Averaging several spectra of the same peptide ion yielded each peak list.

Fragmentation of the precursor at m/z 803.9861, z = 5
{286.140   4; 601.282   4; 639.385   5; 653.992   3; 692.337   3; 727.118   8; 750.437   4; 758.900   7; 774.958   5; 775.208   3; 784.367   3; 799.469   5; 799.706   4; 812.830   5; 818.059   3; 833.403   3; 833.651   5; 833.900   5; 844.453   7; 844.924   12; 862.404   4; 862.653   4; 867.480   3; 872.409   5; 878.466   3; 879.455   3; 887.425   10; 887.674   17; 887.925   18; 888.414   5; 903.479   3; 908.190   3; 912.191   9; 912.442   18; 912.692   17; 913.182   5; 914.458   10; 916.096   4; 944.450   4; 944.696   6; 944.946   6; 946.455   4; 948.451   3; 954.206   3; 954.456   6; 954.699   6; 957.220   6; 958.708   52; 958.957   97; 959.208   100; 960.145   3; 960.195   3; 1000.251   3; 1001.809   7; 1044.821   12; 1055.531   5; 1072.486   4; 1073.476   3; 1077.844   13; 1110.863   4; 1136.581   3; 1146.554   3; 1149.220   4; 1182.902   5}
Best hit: AIGEVTDVVEKEMYTFEDRN[Deamidated]GDSLTLRPEGTAGC[Carbamidomethyl]VR
Est. probability: 0.90
Backbone bonds with an ion: 15 of 35
Residues the ladder does not order: A1-V5, K11-E12, F16-E17, R19-N20, G21-D22, S23-R27, P28-R36
What each peak is: {"653.992": "y18+++", "692.337": "y19+++", "758.900": "y14++", "784.367": "y21+++", "818.059": "y22+++", "833.403": "b15++", "833.900": "b15++ isotope", "844.924": "y16++", "872.409": "y23+++", "916.096": "y24+++", "946.455": "y9+", "1001.809": "y26+++", "1044.821": "y27+++", "1077.844": "y28+++", "1110.863": "y29+++", "1149.220": "y30+++", "1182.902": "y31+++"}

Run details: Source species: Escherichia coli. Method used for fragmentation: HCD.